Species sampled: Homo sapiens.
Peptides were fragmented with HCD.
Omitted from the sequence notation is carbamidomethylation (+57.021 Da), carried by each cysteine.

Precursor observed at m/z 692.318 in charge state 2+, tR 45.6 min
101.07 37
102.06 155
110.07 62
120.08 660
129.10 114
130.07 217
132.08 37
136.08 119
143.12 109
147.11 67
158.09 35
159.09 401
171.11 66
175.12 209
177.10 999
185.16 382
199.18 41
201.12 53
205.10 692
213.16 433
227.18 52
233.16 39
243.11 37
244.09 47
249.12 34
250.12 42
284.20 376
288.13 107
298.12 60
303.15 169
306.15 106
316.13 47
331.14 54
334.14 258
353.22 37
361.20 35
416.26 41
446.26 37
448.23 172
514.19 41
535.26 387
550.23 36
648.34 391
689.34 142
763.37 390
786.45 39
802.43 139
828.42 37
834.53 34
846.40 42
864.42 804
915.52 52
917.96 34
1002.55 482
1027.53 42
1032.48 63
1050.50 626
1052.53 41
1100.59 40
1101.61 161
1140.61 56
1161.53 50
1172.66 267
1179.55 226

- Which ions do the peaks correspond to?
  175.12 y1 | 361.20 y2 | 448.23 y3 | 535.26 y4 | 648.34 y5 | 763.37 y6 | 864.42 y7 | 1050.50 y8 | 1179.55 y9 | 205.10 b2 | 334.14 b3 | 158.09 y1-NH3 | 846.40 y7-H2O | 1032.48 y8-H2O | 1161.53 y9-H2O | 316.13 b3-H2O | 177.10 a2 | 306.15 a3 | 201.12 int LS | 288.13 int WT | 102.06 Imm-E | 120.08 Imm-F | 159.09 Imm-W

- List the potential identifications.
  GFEWTDLSSWR, 0.99
Another precursor seems to contribute: VLAVSLINEALDK, charge 2, m/z 692.91; its peaks: 147.11 y1 | 213.16 b2 | 284.20 b3 | 446.26 y4 | 689.34 y6 | 802.43 y7 | 1002.55 y9 | 1172.66 y11